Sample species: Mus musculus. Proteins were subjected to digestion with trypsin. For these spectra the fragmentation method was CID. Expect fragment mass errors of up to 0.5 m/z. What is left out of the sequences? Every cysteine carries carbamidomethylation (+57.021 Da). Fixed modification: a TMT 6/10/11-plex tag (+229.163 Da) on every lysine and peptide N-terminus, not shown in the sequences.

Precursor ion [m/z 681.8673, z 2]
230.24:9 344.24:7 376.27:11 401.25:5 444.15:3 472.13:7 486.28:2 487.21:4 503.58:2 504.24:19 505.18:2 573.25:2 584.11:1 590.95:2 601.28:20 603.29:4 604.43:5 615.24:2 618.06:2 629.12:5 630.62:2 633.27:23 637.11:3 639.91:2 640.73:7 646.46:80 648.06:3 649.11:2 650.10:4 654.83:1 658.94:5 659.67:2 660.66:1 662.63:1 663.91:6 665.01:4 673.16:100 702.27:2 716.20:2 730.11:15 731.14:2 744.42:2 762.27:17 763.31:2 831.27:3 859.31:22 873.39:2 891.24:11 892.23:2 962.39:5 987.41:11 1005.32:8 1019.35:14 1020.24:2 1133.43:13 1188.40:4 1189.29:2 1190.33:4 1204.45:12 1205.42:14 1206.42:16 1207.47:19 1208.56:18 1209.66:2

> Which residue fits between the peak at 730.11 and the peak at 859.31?
Gap of 129.20 observed, consistent with residue mass 129.04 for glutamate (E).

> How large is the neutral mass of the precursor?
1361.720 Da [(m/z − 1.00728) × 2].

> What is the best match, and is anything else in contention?
NGAEEEQK
How sure: 99%
Other contenders: -

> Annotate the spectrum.
376.27 is y1, 504.24 is y2, 633.27 is y3, 762.27 is y4, 891.24 is y5, 962.39 is y6, 1019.35 is y7, 344.24 is b1, 401.25 is b2, 472.13 is b3, 601.28 is b4, 730.11 is b5, 859.31 is b6, 987.41 is b7, 487.21 is y2-NH3, 444.15 is a3, 831.27 is a6, 673.16 is p-H2O 2+, 505.18 is y2 isotope, 731.14 is b5 isotope, 763.31 is y4 isotope, 892.23 is y5 isotope, 1020.24 is y7 isotope

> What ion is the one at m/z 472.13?
For m/z 472.13, the assignment is b3: the first 3 residues (NGA), charge 1+.

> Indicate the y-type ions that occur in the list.
y1, y2, y3, y4, y5, y6 and y7.